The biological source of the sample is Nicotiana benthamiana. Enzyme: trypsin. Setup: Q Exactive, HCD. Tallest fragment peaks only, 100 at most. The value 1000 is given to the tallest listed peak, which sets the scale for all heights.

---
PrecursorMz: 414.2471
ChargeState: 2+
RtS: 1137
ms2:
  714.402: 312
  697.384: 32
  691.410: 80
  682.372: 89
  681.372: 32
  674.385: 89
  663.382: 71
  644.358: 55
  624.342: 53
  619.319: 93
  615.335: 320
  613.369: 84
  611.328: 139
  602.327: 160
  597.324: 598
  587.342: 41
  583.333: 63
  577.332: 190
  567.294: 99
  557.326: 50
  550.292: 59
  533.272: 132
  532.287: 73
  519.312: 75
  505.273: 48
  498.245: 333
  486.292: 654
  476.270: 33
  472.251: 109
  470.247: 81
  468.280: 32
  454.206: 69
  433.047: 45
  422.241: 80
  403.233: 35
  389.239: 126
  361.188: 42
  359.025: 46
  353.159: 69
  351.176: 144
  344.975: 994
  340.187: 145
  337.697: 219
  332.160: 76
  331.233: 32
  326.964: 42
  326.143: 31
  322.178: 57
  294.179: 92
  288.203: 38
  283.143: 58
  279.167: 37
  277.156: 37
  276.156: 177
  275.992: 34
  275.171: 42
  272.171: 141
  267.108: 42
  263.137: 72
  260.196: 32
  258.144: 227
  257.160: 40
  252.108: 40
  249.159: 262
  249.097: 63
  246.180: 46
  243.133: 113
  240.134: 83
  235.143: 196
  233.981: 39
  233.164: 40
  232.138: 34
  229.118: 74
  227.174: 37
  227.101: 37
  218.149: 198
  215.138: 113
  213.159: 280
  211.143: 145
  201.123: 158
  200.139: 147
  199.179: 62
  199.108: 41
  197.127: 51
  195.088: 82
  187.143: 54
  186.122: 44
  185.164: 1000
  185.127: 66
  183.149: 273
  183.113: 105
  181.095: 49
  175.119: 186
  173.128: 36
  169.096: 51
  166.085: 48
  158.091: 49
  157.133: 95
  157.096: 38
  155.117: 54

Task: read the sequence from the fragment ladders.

At charge 2+, a precursor m/z of 414.2471 gives a neutral mass of 826.480 Da.

We read the y series from the C-terminus, starting from water plus a proton (19.018):
y2 276.156: +257.138 = a mass that would fit E + K, or R + T
y3 389.239: +113.083 = L/I
y4 486.292: +97.053 = P
y5 615.335: +129.043 = E
y6 714.402: +99.067 = V
Subtract the last y ion from the whole peptide (MH+): 113.08 = L/I

Putting the steps together: LVEPL[gap 257.138]. This is not a full sequence. I and L are not distinguished.

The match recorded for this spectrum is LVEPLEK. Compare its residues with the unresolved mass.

Gap 257.138 -> EK (257.138)
Calculated mass 826.480 Da; observed 826.480 Da.

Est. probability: 0.99
Identified fragments:
  185.164 a2
  486.292 y4
  597.324 y5-H2O
  615.335 y5
  714.402 y6
  213.159 b2
  258.144 y2-H2O
  276.156 y2
  340.187 internal EPL
  389.239 y3
  322.178 internal EPL-H2O
  468.280 y4-H2O